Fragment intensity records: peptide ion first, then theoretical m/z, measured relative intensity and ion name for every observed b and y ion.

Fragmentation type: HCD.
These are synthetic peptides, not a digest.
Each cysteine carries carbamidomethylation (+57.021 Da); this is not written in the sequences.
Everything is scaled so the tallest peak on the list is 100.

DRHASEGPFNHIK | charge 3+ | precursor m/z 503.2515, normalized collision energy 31
147.113[100.0] "y1"
205.101[9.6] "b3^2"
240.619[9.1] "b4^2"
260.197[8.8] "y2"
284.135[30.6] "b5^2"
348.657[36.8] "b6^2"
377.167[36.1] "b7^2"
378.214[50.1] "y6^2"
406.724[35.9] "y7^2"
409.194[43.6] "b3"
480.231[11.1] "b4"
511.299[46.8] "y4"
556.249[15.9] "b10^2"
567.263[10.7] "b5"
658.367[12.1] "y5"
696.306[29.5] "b6"
753.327[31.6] "b7"
755.420[24.7] "y6"
812.441[13.8] "y7"
1111.492[13.3] "b10"

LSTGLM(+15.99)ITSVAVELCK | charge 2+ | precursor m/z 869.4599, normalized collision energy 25
147.113[5.4] "y1"
201.123[3.9] "b2"
307.143[23.1] "y2"
359.193[12.3] "b4"
420.228[18.6] "y3"
472.277[13.4] "b5"
549.270[40.9] "y4"
619.312[18.7] "b6"
633.825[8.2] "y11^2"
648.339[16.1] "y5"
690.367[5.6] "y12^2"
718.878[4.3] "y13^2"
719.376[47.9] "y6"
732.396[15.2] "b7"
769.402[71.8] "y14^2"
812.918[16.6] "y15^2"
818.444[17.0] "y7"
833.444[5.6] "b8"
905.476[44.8] "y8"
920.476[3.1] "b9"
1006.524[100.0] "y9"
1019.544[4.6] "b10"
1090.581[5.7] "b11"
1119.608[56.3] "y10"
1189.650[4.7] "b12"
1266.643[55.4] "y11"
1318.692[2.1] "b13"
1379.727[9.0] "y12"
1431.776[2.0] "b14"
1436.749[14.3] "y13"
1537.796[5.1] "y14"

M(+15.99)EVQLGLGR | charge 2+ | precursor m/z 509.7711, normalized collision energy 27
175.119[4.8] "y1"
232.140[22.7] "y2"
277.085[57.2] "b2"
322.198[3.1] "y6^2"
345.224[9.6] "y3"
371.732[4.5] "y7^2"
376.154[72.0] "b3"
402.246[85.6] "y4"
504.212[17.6] "b4"
515.330[61.5] "y5"
617.296[9.7] "b5"
643.389[100.0] "y6"
674.318[2.0] "b6"
742.457[70.9] "y7"
787.402[3.3] "b7"
844.423[0.5] "b8"
871.500[11.6] "y8"

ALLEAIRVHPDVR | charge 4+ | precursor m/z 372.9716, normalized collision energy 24
175.119[8.6] "y1"
185.128[15.9] "b2"
243.637[36.7] "y4^2"
274.187[72.3] "y2"
354.877[4.9] "y9^3"
389.214[6.4] "y3"
397.891[13.4] "y10^3"
435.586[100.0] "y11^3"
439.751[2.1] "y7^2"
473.281[8.8] "y12^3"
486.267[21.2] "y4"
496.293[10.1] "y8^2"
531.812[84.2] "y9^2"
596.333[97.5] "y10^2"
652.875[14.7] "y11^2"
722.394[2.6] "y6"
866.546[2.1] "b8"

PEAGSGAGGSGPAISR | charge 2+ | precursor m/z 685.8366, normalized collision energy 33
175.119[13.1] "y1"
227.103[86.7] "b2"
262.151[21.3] "y2"
298.140[52.8] "b3"
355.161[14.1] "b4"
375.235[5.5] "y3"
442.193[5.6] "b5"
543.325[9.8] "y5"
570.252[10.2] "b7"
572.789[7.7] "y14^2"
600.346[17.2] "y6"
687.378[10.5] "y7"
744.400[24.5] "y8"
801.421[84.8] "y9"
872.458[31.8] "y10"
929.480[60.4] "y11"
1016.512[33.4] "y12"
1073.533[61.0] "y13"
1144.571[100.0] "y14"
1273.613[21.8] "y15"